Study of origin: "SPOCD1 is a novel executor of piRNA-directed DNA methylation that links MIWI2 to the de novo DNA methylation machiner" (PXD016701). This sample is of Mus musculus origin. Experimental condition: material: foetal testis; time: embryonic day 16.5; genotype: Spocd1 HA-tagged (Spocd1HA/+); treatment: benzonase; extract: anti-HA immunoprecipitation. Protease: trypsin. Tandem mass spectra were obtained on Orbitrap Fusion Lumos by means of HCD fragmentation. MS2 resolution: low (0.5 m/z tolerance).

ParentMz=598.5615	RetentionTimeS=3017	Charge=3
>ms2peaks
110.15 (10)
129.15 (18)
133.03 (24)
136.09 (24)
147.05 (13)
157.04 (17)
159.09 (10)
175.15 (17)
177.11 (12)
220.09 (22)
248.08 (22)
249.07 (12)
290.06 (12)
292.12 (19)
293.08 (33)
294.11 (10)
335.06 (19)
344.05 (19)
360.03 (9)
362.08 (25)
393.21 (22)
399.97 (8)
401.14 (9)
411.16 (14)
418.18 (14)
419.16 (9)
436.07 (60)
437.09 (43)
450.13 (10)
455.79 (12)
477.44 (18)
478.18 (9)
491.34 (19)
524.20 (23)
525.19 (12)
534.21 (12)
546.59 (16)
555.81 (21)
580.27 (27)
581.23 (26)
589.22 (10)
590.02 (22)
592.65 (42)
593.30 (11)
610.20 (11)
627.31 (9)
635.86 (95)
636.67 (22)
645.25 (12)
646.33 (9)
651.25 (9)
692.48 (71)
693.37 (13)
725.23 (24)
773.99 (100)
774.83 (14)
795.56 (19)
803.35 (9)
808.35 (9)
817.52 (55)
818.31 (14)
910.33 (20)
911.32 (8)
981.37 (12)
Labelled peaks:
175.15: y1 +R
290.06: y2 +D
450.13: y3 +C[Carbamidomethyl]
610.20: y4 +C[Carbamidomethyl]
725.23: y5 +D
910.33: y7 +GK
455.79: y7^2
981.37: y8 +A
491.34: y8^2
555.81: y9^2 +E
635.86: y10^2 +C[Carbamidomethyl]
692.48: y11^2 +L
773.99: y12^2 +Y
817.52: y13^2 +S
248.08: b2 +C[Carbamidomethyl]S
411.16: b3 +Y
524.20: b4 +L
393.21: b3-H2O
133.03: a1
220.09: a2
136.09: imm(Y)
911.32: y7 iso1
Best match: C[Carbamidomethyl]SYLC[Carbamidomethyl]EAGKDC[Carbamidomethyl]C[Carbamidomethyl]DR 99%
Chemical formula: C68H108N22O27S4
Monoisotopic mass: 1792.6637 Da
Precursor error: -0.6 ppm
Species: Mus musculus
Measured neutral mass: 1792.663 Da